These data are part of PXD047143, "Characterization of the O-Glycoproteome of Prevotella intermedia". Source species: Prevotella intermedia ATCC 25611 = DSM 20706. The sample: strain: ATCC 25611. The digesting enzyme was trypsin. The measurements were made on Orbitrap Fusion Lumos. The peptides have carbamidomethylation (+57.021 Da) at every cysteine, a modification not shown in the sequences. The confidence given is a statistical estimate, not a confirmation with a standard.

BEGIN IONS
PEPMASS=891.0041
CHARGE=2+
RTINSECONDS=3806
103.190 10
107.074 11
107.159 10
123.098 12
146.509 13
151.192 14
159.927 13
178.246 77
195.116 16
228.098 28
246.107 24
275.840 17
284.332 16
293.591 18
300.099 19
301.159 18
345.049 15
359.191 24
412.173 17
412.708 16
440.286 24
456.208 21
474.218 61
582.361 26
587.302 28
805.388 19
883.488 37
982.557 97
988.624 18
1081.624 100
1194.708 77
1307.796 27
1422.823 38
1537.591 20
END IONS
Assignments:
mz,ion
440.286,y4
582.361,y6 +AA
883.488,y9 +DSV
982.557,y10 +V
1081.624,y11 +V
1194.708,y12 +L
1307.796,y13 +I
1422.823,y14 +D
246.107,b3 +SSA
359.191,b4 +I
474.218,b5 +D
587.302,b6 +I
228.098,b3-H2O
456.208,b5-H2O
Peptide call: SSAIDILVVDSVAALT(-18.01)PK [highly likely]
Mass error: -2.6 ppm | Explained intensity: 62% | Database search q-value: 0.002 | Observed mass: 1779.994 Da | Order not fixed by the main ion series: S1-A3, D10-V12, L15-K18